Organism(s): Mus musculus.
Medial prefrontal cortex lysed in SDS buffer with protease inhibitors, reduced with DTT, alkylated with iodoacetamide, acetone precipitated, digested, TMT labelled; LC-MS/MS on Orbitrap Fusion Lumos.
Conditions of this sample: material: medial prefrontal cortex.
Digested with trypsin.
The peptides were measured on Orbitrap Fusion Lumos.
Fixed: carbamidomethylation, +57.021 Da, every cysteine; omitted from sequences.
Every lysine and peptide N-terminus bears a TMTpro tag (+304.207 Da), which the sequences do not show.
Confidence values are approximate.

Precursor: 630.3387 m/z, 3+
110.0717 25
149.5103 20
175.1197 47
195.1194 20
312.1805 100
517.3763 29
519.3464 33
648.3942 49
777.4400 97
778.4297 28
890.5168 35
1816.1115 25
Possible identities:
  TIEELLEQTTDHR [0.99]
Mods: only the fixed ones
Calculated monoisotopic mass: 1887.9863 Da
Precursor mass error: +4.2 ppm
Explained intensity: 76%
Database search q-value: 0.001
Source protein: Interferon-induced very large GTPase 1 (Gvin1, Q80SU7)
Taxon: Mus musculus
Observed mass: 1887.994 Da
Residues whose order the peaks leave open: T1-I2, L6-D11
Fragment ions:
- immonium H, 110.0717
- y1, 175.1197
- y2, 312.1805
- b2, 519.3464
- b3, 648.3942
- b4, 777.4400
- b5, 890.5168